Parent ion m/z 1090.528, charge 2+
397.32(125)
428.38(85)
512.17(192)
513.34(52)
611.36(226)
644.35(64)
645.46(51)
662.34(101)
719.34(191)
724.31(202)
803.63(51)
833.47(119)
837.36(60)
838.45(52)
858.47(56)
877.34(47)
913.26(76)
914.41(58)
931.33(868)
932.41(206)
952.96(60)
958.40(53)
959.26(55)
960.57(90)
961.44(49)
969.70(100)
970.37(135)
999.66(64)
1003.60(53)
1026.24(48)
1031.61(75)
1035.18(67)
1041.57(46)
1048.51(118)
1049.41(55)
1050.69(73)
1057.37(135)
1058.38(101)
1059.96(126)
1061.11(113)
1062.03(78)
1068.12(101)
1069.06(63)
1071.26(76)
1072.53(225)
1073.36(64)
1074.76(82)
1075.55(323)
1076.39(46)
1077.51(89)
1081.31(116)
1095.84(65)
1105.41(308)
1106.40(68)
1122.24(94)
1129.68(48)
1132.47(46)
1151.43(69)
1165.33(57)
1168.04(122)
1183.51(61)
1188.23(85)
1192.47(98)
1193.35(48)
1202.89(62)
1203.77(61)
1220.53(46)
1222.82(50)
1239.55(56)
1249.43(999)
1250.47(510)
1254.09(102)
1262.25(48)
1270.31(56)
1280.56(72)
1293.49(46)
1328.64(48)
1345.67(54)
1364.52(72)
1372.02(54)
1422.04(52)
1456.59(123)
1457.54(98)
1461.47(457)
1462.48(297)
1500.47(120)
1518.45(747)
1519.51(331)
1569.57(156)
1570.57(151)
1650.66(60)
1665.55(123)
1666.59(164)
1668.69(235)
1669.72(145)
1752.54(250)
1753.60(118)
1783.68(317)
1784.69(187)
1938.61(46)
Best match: KIWSFGPDGSGPNLLVDC(mmts)TK
Posterior probability: 0.99
Chemical formula: C97H150N24O29S2
Monoisotopic mass: 2179.0442 Da
Cleavages seen: 15 of 19
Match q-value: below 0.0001
Taxon: Bemisia tabaci
Precursor neutral mass: 2179.041 Da
Fragment matches: y12 = 1249.43 | b8 = 931.33 | y15 = 1518.45 | y12 isotope = 1250.47 | y14 = 1461.47 | y15 isotope = 1519.51 | b10 = 1075.55 | b17 = 1783.68 | y10 = 1105.41 | y14 isotope = 1462.48 | y17 = 1752.54 | b16 = 1668.69 | y5 = 611.36 | b8 isotope = 932.41 | y6 = 724.31 | y4 = 512.17 | b6 = 719.34 | b17 isotope = 1784.69 | b15 = 1569.57 | b15 isotope = 1570.57 | b16 isotope = 1669.72 | b10-H2O = 1057.37 | b9-H2O = 970.37 | b14 = 1456.59 | y16 = 1665.55 | y15-H2O = 1500.47 | y16(2+) = 833.47 | y17 isotope = 1753.60 | y9 = 1048.51 | p-H2O(2+) = 1081.31 | b5 = 662.34 | y18(2+) = 969.70 | y11 = 1192.47 | b14 isotope = 1457.54 | b8-H2O = 913.26 | y13 = 1364.52 | y10 isotope = 1106.40 | b5-H2O = 644.35 | b16-H2O = 1650.66 | y7 = 837.36 | y9 isotope = 1049.41 | y4 isotope = 513.34 | y11 isotope = 1193.35 | b11 = 1132.47 | b10 isotope = 1076.39 | y18 = 1938.61

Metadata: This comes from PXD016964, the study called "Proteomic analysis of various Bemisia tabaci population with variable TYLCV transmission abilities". The sample analysed here came from Bemisia tabaci. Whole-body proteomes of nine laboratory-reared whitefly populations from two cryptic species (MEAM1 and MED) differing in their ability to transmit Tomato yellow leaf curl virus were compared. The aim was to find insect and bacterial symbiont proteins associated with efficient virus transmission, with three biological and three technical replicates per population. Adults ground in liquid nitrogen, TCA-acetone precipitation, urea solubilisation, DTT reduction, MMTS blocking, trypsin digestion, SPE desalting; nanoLC C18 on LTQ Orbitrap Velos, top-10 DDA, triplicate injections with blanks. Experimental condition: material: whole adult insects; medium: cotton seedlings. The protease here was trypsin. Measured on LTQ Orbitrap Velos. Fragment tolerance: 0.5 m/z.